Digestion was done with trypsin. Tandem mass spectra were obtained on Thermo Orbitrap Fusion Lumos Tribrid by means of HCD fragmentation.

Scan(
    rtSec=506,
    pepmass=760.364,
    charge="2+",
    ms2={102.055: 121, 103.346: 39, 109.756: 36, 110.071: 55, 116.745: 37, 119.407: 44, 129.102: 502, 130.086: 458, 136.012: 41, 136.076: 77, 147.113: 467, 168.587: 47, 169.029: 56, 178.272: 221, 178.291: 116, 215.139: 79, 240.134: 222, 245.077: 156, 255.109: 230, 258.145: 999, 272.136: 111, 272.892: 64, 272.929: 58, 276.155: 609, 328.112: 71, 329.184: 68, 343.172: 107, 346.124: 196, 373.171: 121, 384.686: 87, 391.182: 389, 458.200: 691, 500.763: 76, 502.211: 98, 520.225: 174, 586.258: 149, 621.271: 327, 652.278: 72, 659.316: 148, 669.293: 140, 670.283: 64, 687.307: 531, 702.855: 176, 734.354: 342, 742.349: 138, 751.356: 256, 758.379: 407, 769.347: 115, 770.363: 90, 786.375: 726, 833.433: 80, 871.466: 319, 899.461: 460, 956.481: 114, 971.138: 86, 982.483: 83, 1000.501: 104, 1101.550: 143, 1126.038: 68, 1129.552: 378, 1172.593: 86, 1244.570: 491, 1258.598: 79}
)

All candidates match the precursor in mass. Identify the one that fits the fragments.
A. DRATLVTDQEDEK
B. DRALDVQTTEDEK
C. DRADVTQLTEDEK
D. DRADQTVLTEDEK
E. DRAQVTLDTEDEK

DRADQTVLTEDEK, labeled D.

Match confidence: 99%
Fragment ions:
ion	m/z
imm E	102.055
y1-18	129.102
y1-17	130.086
y1	147.113
internal LT	215.139
internal ED	245.077
b2-17	255.109
y2-18	258.145
b2	272.136
y2	276.155
internal TED-18	328.112
internal QTV	329.184
b3	343.172
internal TED	346.124
y3-18	373.171
b7-18^2+	384.686
y3	391.182
b4	458.200
b9^2+	500.763
y4-18	502.211
y4	520.225
b5	586.258
y5	621.271
a6	659.316
b6-18	669.293
b6-17	670.283
b6	687.307
y12^2+	702.855
y6	734.354
precursor-18^2+	751.356
a7	758.379
b7-17	769.347
b7	786.375
y7	833.433
a8	871.466
b8	899.461
b9-18	982.483
b9	1000.501
a10	1101.550
b10	1129.552
b11	1244.570